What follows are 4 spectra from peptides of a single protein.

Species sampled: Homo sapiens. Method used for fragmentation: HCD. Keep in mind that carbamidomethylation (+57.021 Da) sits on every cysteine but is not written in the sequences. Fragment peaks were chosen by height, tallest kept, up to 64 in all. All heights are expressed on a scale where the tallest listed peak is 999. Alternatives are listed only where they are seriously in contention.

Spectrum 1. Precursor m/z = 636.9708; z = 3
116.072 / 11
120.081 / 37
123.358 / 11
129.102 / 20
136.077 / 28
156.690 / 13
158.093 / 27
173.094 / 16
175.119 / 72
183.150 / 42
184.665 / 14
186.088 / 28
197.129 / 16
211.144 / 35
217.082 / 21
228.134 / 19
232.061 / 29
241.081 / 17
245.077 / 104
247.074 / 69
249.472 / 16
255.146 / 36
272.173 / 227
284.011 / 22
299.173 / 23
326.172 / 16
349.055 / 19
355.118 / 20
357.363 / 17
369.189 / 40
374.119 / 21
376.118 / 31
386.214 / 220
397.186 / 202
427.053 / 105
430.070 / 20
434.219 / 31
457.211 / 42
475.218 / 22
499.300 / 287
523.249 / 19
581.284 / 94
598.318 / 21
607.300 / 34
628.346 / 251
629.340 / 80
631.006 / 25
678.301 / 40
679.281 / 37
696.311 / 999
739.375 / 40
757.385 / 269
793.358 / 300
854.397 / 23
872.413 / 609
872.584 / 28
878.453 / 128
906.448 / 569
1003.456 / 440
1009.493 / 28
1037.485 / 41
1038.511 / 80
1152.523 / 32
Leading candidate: RNYFDPLMDEEINPR
Confidence: firm
Ion assignments:
y(1) +R: 175.12
y(2) +P: 272.17
y(3) +N: 386.21
y(4) +I: 499.30
y(5) +E: 628.35
y(6) +E: 757.39
y(7) +D: 872.41
y(8) +M: 1003.46
y(10)²⁺ +PL: 607.30
b(3) +RNY: 434.22
b(4) +F: 581.28
b(5) +D: 696.31
b(6) +P: 793.36
b(6)²⁺: 397.19
b(7) +L: 906.45
b(8) +M: 1037.49
b(9) +D: 1152.52
y(1)-NH3: 158.09
y(2)-NH3: 255.15
y(3)-NH3: 369.19
y(6)-H2O: 739.38
y(7)-H2O: 854.40
b(5)-H2O: 678.30
b(5)-NH3: 679.28
a(7): 878.45
a(8): 1009.49
internal PL-CO: 183.15
internal PL: 211.14
internal DE-CO: 217.08
internal IN: 228.13
internal DE: 245.08
internal MD: 247.07
internal DPL: 326.17
internal DEE: 374.12
internal MDE: 376.12
internal DPLM: 457.21
Imm-F: 120.08

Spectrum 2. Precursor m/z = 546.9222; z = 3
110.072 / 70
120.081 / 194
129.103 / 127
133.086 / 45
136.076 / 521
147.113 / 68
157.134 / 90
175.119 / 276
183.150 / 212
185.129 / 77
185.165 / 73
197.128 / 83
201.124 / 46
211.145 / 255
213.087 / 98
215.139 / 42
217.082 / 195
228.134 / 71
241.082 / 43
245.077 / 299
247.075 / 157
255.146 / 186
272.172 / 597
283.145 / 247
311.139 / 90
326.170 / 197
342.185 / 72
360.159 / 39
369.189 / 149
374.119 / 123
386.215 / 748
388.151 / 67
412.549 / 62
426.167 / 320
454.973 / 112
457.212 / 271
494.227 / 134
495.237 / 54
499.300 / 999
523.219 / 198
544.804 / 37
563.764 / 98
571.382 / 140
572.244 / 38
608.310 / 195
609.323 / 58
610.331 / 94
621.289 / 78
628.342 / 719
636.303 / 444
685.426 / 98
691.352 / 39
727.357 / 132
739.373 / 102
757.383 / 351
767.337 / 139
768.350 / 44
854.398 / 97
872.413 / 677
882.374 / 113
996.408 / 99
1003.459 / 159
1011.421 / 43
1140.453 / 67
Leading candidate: YFDPLMDEEINPR
Confidence: firm
Ion assignments:
y(1) +R: 175.12
y(2) +P: 272.17
y(3) +N: 386.22
y(4) +I: 499.30
y(5) +E: 628.34
y(6) +E: 757.38
y(7) +D: 872.41
y(8) +M: 1003.46
b(2) +YF: 311.14
b(3) +D: 426.17
b(4) +P: 523.22
b(5) +L: 636.30
b(6) +M: 767.34
b(7) +D: 882.37
b(8) +E: 1011.42
b(9) +E: 1140.45
y(2)-NH3: 255.15
y(3)-NH3: 369.19
y(5)-H2O: 610.33
y(6)-H2O: 739.37
y(7)-H2O: 854.40
a(2): 283.15
a(5): 608.31
internal PL-CO: 183.15
internal PL: 211.15
internal DP: 213.09
internal DE-CO: 217.08
internal IN: 228.13
internal DE: 245.08
internal MD: 247.08
internal DPL: 326.17
internal PLM: 342.19
internal FDP: 360.16
internal DEE: 374.12
internal DPLM: 457.21
Imm-F: 120.08
Imm-Y: 136.08

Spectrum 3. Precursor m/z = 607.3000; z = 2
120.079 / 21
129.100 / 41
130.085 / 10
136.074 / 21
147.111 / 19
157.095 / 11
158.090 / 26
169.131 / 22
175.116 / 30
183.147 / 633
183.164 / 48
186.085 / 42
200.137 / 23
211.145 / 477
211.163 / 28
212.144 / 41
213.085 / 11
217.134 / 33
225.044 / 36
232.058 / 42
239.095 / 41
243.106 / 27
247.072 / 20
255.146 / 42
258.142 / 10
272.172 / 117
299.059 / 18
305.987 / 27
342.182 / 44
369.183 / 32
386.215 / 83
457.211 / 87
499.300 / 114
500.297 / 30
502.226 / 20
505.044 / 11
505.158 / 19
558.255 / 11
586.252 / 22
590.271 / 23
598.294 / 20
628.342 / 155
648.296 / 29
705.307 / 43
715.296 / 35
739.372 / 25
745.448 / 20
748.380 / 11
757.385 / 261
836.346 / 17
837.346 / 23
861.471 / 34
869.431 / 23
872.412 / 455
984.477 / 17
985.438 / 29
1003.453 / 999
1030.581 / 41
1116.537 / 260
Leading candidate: PLMDEEINPR
Confidence: firm
Ion assignments:
y(1) +R: 175.12
y(2) +P: 272.17
y(3) +N: 386.22
y(4) +I: 499.30
y(5) +E: 628.34
y(6) +E: 757.39
y(7) +D: 872.41
y(8) +M: 1003.45
y(8)²⁺: 502.23
y(9) +L: 1116.54
b(2) +PL: 211.15
b(3) +M: 342.18
b(4) +D: 457.21
b(5) +E: 586.25
b(6) +E: 715.30
y(1)-NH3: 158.09
y(2)-NH3: 255.15
y(6)-H2O: 739.37
y(8)-H2O: 985.44
a(2): 183.15
precursor-H2O²⁺: 598.29
internal MDEE: 505.16

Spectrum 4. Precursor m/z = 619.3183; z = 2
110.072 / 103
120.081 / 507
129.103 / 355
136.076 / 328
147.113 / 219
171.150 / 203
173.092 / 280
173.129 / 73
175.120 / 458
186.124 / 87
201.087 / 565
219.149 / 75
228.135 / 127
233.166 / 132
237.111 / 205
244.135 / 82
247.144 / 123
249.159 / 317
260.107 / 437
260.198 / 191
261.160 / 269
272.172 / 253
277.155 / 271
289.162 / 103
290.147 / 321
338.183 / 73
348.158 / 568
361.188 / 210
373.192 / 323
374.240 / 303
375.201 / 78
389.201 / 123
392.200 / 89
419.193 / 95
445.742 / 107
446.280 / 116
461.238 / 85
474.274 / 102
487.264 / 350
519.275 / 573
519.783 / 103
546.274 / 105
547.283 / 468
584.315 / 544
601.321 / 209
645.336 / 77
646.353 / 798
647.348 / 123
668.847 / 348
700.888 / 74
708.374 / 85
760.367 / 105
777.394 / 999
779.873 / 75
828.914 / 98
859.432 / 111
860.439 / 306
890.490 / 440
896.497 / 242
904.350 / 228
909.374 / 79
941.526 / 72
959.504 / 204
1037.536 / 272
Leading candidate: AEFLMVKEDR
Confidence: firm
Ion assignments:
y(1) +R: 175.12
y(2) +D: 290.15
y(3) +E: 419.19
y(4) +K: 547.28
y(5) +V: 646.35
y(6) +M: 777.39
y(6)²⁺: 389.20
y(7) +L: 890.49
y(7)²⁺: 445.74
y(8) +F: 1037.54
y(8)²⁺: 519.28
b(2) +AE: 201.09
b(3) +F: 348.16
b(4) +L: 461.24
y(6)-NH3: 760.37
a(2): 173.09
internal FL-CO: 233.17
internal FL: 261.16
internal FLM: 392.20
Imm-F: 120.08

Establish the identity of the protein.
Orofacial cleft 1 candidate gene 1 protein (OFCC1, Q8IZS5).

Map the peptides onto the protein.
AEFLMVKEDR (22-31), RNYFDPLMDEEINPR (91-105), YFDPLMDEEINPR (93-105), PLMDEEINPR (96-105).

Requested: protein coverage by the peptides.
Out of 231 residues, 25; that is 11%.